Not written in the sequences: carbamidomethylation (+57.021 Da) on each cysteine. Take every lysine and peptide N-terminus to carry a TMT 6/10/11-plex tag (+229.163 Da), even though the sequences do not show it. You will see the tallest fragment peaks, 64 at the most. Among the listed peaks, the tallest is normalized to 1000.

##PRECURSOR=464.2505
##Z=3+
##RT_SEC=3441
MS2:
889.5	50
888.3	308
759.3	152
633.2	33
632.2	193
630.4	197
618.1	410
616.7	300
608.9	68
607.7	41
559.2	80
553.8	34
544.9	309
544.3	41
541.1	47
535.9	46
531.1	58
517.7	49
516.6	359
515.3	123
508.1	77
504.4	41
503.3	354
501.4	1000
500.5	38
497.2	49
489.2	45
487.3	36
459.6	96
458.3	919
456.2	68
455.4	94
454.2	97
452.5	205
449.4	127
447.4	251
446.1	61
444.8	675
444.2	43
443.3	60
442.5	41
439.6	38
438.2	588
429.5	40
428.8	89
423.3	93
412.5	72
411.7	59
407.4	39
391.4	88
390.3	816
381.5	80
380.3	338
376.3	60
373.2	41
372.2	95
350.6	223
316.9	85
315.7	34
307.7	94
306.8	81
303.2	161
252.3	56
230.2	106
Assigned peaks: 501.4 [b7^2+]; 458.3 [p-18^3+]; 390.3 [y3]; 444.8 [b6^2+]; 516.6 [y9^2+]; 503.3 [y4]; 380.3 [b5^2+]; 544.9 [b8^2+]; 888.3 [b6]; 630.4 [b4]; 632.2 [y5]; 303.2 [y2]; 759.3 [b5]; 454.2 [b2-18]; 372.2 [y3-18 or y6-18^2+]; 307.7 [y5-18^2+]; 391.4 [y3 M+1]; 316.9 [y5^2+]; 559.2 [b3]; 608.9 [b9^2+]; 889.5 [b6 M+1]; 504.4 [y4 M+1]; 633.2 [y5 M+1]
Candidates, best first:
#1 ELSAEELSQR - 99%
Theoretical neutral mass: 1389.7303 Da
Mass error: -0.4 ppm
Backbone bonds with an ion: 8 of 9
Protein: Eukaryotic translation initiation factor 4 gamma 3 (Eif4g3, Q80XI3)
Neutral mass: 1389.730 Da

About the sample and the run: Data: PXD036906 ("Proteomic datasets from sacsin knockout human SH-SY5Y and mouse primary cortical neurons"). Species of origin: Mus musculus. Lysates acetone precipitated, reduced, alkylated, trypsin digested, TMT labelled and mixed, high pH reversed-phase fractionated into 24 concatenated fractions; nanoLC C18 on Orbitrap Fusion Lumos in SPS-MS3 mode. The sample was digested using trypsin. How were the ions fragmented? By CID. MS2 resolution: low (0.5 m/z tolerance).